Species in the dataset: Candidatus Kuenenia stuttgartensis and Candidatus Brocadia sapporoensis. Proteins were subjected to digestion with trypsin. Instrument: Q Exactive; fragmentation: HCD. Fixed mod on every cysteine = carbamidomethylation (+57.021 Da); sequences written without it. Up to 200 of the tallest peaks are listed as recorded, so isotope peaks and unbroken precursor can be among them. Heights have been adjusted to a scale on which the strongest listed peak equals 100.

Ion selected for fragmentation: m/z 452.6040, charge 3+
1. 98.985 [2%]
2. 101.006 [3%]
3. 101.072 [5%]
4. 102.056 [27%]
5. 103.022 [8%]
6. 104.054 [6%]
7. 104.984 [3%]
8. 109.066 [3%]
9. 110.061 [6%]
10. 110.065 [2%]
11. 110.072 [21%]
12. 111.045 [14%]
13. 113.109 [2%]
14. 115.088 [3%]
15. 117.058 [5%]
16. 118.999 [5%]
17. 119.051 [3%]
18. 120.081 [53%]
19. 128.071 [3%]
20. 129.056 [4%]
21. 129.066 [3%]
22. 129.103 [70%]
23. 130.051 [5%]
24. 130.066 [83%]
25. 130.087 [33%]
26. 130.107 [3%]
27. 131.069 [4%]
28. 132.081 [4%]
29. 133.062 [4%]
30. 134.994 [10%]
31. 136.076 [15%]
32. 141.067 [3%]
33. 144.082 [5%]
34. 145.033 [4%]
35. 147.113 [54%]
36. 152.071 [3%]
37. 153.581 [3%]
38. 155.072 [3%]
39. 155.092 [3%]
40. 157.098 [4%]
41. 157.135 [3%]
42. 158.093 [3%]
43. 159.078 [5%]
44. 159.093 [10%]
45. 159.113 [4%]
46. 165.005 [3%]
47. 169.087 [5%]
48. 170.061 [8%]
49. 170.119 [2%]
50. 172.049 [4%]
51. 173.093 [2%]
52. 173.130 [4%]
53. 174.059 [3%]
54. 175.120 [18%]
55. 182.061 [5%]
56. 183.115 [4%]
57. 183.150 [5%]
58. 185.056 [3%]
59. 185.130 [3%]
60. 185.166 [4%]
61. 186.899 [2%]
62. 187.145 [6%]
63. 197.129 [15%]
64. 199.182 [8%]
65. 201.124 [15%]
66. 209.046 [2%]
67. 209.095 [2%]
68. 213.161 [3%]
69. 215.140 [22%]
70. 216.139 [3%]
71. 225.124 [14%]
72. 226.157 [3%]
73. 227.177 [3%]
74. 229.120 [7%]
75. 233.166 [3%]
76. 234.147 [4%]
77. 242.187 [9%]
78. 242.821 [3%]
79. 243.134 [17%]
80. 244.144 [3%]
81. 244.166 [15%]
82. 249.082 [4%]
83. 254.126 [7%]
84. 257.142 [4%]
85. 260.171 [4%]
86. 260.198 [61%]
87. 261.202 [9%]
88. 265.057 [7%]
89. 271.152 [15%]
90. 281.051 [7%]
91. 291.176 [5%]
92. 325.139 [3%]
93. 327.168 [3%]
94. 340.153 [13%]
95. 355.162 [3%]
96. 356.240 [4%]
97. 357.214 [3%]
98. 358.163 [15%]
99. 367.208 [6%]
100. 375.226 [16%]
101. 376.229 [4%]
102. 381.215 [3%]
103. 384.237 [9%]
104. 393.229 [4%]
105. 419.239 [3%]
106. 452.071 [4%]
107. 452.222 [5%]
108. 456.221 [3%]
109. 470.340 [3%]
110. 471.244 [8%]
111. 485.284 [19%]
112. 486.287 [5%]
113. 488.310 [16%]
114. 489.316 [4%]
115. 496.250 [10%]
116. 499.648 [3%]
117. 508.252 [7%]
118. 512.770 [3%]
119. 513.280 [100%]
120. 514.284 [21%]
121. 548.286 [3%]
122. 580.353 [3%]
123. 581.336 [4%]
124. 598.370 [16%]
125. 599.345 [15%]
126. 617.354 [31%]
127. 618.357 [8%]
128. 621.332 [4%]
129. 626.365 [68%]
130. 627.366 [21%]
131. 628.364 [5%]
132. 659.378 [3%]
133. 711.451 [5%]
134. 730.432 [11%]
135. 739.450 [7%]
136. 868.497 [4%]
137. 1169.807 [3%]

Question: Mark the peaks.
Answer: 102.056 = E immonium, 129.103 = y1-H2O, 130.087 = y1-NH3, 147.113 = y1, 242.187 = y2-H2O, 254.126 = b2-NH3, 257.142 = b4²⁺, 260.198 = y2, 261.202 = y2+i, 271.152 = b2, 340.153 = int ELD-H2O, 356.240 = a3, 357.214 = y3-H2O, 358.163 = int ELD, 367.208 = b3-NH3, 375.226 = y3, 376.229 = y3+i, 384.237 = b3, 471.244 = int LELD, 485.284 = a4, 486.287 = a4+i, 488.310 = y4, 489.316 = y4+i, 496.250 = b4-NH3, 513.280 = b4, 514.284 = b4+i, 598.370 = a5, 599.345 = y5-H2O, 617.354 = y5, 618.357 = y5+i, 626.365 = b5, 627.366 = b5+i, 628.364 = b5+2i, 711.451 = a6, 730.432 = y6, 739.450 = b6, 868.497 = b7

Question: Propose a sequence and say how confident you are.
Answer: NRLELLELDLK
Match probability: 99%